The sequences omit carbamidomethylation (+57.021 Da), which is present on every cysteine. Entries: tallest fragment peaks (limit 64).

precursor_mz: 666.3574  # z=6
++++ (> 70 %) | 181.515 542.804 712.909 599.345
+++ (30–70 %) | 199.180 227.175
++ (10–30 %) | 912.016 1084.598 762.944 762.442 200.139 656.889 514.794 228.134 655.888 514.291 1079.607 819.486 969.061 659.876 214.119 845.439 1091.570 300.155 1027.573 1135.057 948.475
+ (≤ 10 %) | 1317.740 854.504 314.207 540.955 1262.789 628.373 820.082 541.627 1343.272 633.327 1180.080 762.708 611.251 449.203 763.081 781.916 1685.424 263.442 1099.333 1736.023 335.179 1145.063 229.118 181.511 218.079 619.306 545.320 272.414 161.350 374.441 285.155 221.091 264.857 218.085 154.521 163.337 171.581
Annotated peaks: y10 1027.573, y10²⁺ 514.291, y11 1084.598, y11²⁺ 542.804, y12²⁺ 599.345, y13²⁺ 655.888, y14²⁺ 712.909, y15²⁺ 762.442, y17²⁺ 854.504, y18²⁺ 912.016, y22³⁺ 763.081, b2 227.175, b3 314.207, b10²⁺ 545.320, b12 1317.740, b14²⁺ 781.916, y2-H2O 200.139, b21-NH3²⁺ 1135.057, a2 199.180, internal VN 214.119, internal GY 221.091, internal NL 228.134, internal LD 229.118, internal LDA 300.155, internal GYLD 449.203, y10²⁺ 13C 514.794, y15²⁺ 13C 762.944
Proposed sequence: ILSPELHSLVLDMNGSMGYLDALVNLIGPEGEKVLGAK 90%
Modified residues: none
Elemental formula: C178H294N44O55S2
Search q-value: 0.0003
Neutral mass: 3992.101 Da
Order not fixed by the main ion series: P4-V10, L11-D12, M13-N14, G15-S16, M17-L20, A22-L23, P29-K38

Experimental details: Organism(s): Chlamydomonas reinhardtii. Sample conditions: strain: CC-4422 (dhc1b-3, mt+); genotype: dhc1b-3 temperature-sensitive dynein-2 heavy chain mutant; material: cilia; treatment: 34 °C for 10 hours, in situ DSSO cross-linking; medium: Tris-acetate-phosphate (TAP); extract: DSSO cross-linked peptides, size exclusion chromatography fraction; fraction: SEC B2. Cleavage enzyme: trypsin. MS used: Orbitrap Eclipse.